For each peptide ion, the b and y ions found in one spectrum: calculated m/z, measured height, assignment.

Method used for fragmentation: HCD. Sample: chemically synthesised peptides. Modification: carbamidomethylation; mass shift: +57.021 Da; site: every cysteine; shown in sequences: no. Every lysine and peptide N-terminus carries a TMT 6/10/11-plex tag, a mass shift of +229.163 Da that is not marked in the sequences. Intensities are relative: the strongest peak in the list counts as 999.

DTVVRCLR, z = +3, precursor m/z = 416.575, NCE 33
[175.1190]=400 [y1]
[224.6205]=20 [y3++]
[288.2030]=100 [y2]
[302.6710]=30 [y4++]
[345.1971]=420 [b1]
[352.2052]=50 [y5++]
[400.7450]=240 [b5++]
[401.7394]=60 [y6++]
[446.2448]=629 [b2]
[448.2337]=270 [y3]
[452.2633]=999 [y7++]
[480.7603]=210 [b6++]
[537.3024]=130 [b7++]
[545.3132]=450 [b3]
[644.3817]=60 [b4]

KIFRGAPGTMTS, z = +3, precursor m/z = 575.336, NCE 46
[104.0524]=999 [imm M]
[106.0499]=481 [y1]
[207.0975]=703 [y2]
[294.2177]=296 [b1++]
[350.7597]=222 [b2++]
[424.2939]=234 [b3++]
[502.3445]=247 [b4++]
[530.8552]=197 [b5++]
[566.3738]=185 [b6++]
[587.4281]=419 [b1]
[614.9001]=173 [b7++]
[643.4109]=333 [b8++]
[693.9348]=62 [b9++]
[700.5121]=111 [b2]
[847.5806]=86 [b3]
[1131.7402]=49 [b6]

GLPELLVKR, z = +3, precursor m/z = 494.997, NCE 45
[175.1190]=609 [y1]
[266.6920]=20 [y2++]
[287.1917]=490 [b1]
[316.2263]=20 [y3++]
[372.7683]=40 [y4++]
[400.2757]=999 [b2]
[429.3103]=170 [y5++]
[493.8316]=20 [y6++]
[497.3285]=50 [b3]
[532.3768]=40 [y2]
[542.3580]=300 [y7++]
[598.9000]=30 [y8++]
[626.3711]=859 [b4]
[631.4453]=50 [y3]
[739.4551]=330 [b5]
[744.5293]=60 [y4]
[852.5392]=130 [b6]
[857.6134]=60 [y5]
[951.6076]=40 [b7]
[986.6560]=50 [y6]
[1083.7087]=150 [y7]

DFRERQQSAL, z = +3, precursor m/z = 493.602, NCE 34
[132.1019]=160 [y1]
[203.1390]=70 [y2]
[324.6870]=50 [b3++]
[345.1971]=999 [b1]
[389.2083]=40 [b4++]
[467.2588]=40 [b5++]
[494.2701]=599 [y8++]
[531.2881]=80 [b6++]
[567.8044]=749 [y9++]
[638.8334]=10 [b8++]
[674.3520]=10 [b9++]
[702.3893]=10 [y6]
[831.4319]=10 [y7]

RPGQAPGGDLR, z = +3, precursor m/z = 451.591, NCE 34
[175.1190]=70 [y1]
[270.6764]=20 [b3++]
[288.2030]=689 [y2]
[307.6665]=50 [y6++]
[334.7057]=30 [b4++]
[370.2242]=40 [b5++]
[386.2713]=20 [b1]
[418.7506]=10 [b6++]
[447.2614]=20 [b7++]
[475.7721]=30 [b8++]
[517.2729]=30 [y5]
[533.2856]=999 [b9++]
[540.3455]=20 [b3]
[589.8276]=20 [b10++]
[614.3256]=80 [y6]
[685.3628]=20 [y7]
[739.4412]=20 [b5]

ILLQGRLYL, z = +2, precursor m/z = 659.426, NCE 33
[132.1019]=380 [y1]
[295.1652]=330 [y2]
[343.2543]=999 [b1]
[408.2493]=40 [y3]
[455.8054]=829 [b6++]
[456.3383]=490 [b2]
[512.3475]=260 [b7++]
[564.3504]=30 [y4]
[569.4224]=480 [b3]
[593.8791]=789 [b8++]
[621.3719]=180 [y5]
[697.4810]=310 [b4]
[749.4304]=230 [y6]
[754.5024]=70 [b5]
[862.5145]=340 [y7]
[975.5986]=679 [y8]

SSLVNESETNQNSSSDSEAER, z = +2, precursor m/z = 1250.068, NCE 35
[175.1190]=410 [y1]
[304.1616]=40 [y2]
[317.2022]=210 [b1]
[375.1987]=260 [y3]
[404.2343]=400 [b2]
[504.2412]=50 [y4]
[517.3184]=709 [b3]
[591.2733]=999 [y5]
[616.3867]=549 [b4]
[706.3002]=80 [y6]
[730.4297]=320 [b5]
[793.3323]=100 [y7]
[859.4723]=430 [b6]
[880.3643]=120 [y8]
[946.5043]=200 [b7]
[967.3963]=180 [y9]
[1075.5469]=300 [b8]
[1081.4392]=170 [y10]
[1176.5946]=110 [b9]
[1209.4978]=80 [y11]
[1290.6375]=170 [b10]
[1323.5408]=160 [y12]
[1418.6960]=140 [b11]
[1424.5884]=230 [y13]
[1532.7390]=110 [b12]
[1553.6310]=110 [y14]
[1640.6631]=270 [y15]
[1769.7057]=120 [y16]
[1883.7485]=220 [y17]
[1908.8621]=120 [b16]
[1982.8170]=120 [y18]

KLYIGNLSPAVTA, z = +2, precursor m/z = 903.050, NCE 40
[191.1026]=100 [y2]
[290.1711]=20 [y3]
[458.2609]=40 [y5]
[574.3656]=999 [b6++]
[587.4281]=230 [b1]
[630.9077]=300 [b7++]
[674.4236]=310 [b8++]
[700.5121]=130 [b2]
[722.9500]=20 [b9++]
[758.4686]=20 [b10++]
[863.5755]=150 [b3]
[976.6595]=70 [b4]
[1033.6810]=40 [b5]
[1147.7240]=170 [b6]
[1260.8080]=40 [b7]
[1347.8401]=40 [b8]

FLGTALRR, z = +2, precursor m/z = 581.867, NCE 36
[175.1190]=999 [y1]
[331.2201]=10 [y2]
[377.2386]=160 [b1]
[490.3227]=80 [b2]
[494.8107]=170 [b7++]
[515.3412]=20 [y4]
[547.3442]=40 [b3]
[616.3889]=10 [y5]
[648.3918]=80 [b4]
[673.4104]=60 [y6]
[719.4290]=170 [b5]
[786.4944]=60 [y7]
[832.5130]=160 [b6]
[988.6141]=370 [b7]

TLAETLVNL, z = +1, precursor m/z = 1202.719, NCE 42
[246.1448]=10 [y2]
[331.2179]=999 [b1]
[444.3019]=789 [b2]
[515.3391]=669 [b3]
[644.3817]=889 [b4]
[745.4293]=380 [b5]
[858.5134]=50 [b6]
[957.5818]=10 [b7]

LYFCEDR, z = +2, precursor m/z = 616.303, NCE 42
[175.1190]=999 [y1]
[290.1459]=380 [y2]
[343.2543]=480 [b1]
[419.1885]=40 [y3]
[506.3176]=539 [b2]
[579.2191]=70 [y4]
[653.3860]=250 [b3]
[726.2875]=100 [y5]
[813.4167]=80 [b4]
[889.3509]=160 [y6]
[942.4592]=40 [b5]